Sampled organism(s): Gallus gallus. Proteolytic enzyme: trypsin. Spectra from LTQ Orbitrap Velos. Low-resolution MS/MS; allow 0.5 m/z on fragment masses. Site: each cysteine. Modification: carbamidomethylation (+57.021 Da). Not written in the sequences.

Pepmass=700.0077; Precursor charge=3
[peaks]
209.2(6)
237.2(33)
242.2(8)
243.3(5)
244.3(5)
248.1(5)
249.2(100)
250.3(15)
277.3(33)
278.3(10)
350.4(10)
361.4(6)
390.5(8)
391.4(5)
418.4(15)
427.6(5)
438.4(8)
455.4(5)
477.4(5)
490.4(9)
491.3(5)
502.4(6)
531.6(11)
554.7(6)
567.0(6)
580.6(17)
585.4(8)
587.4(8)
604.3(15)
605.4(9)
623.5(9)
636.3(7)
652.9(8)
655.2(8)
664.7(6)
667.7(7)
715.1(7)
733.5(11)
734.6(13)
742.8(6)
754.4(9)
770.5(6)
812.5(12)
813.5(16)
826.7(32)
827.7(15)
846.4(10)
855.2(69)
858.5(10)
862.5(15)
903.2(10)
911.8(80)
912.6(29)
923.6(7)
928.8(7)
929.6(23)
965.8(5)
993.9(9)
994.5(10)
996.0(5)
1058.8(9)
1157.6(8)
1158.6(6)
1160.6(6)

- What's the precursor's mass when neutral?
  Subtract 1.00728 from the m/z and multiply the result by 3: 2097.001 Da.

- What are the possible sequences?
  IYISNTFTPAKEEGEGGER
Posterior probability: 99%

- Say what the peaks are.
    249.2 a2
  277.3 b2
  361.4 y3
  390.5 b3
  418.4 y4
  477.4 b4
  531.6 y10^2
  587.4 y6-NH3
  604.3 y6
  733.5 y7
  754.4 y14^2
  855.2 y16^2
  862.5 y8
  911.8 y17^2
  923.6 b8-NH3

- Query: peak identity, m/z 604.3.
  At m/z 604.3: y6, corresponding to the last 6 residues (GEGGER), charge 1+.

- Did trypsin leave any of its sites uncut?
  missed=1; after K11.

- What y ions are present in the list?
  y3, y4, y6, y7, y8, y10, y14, y16 and y17.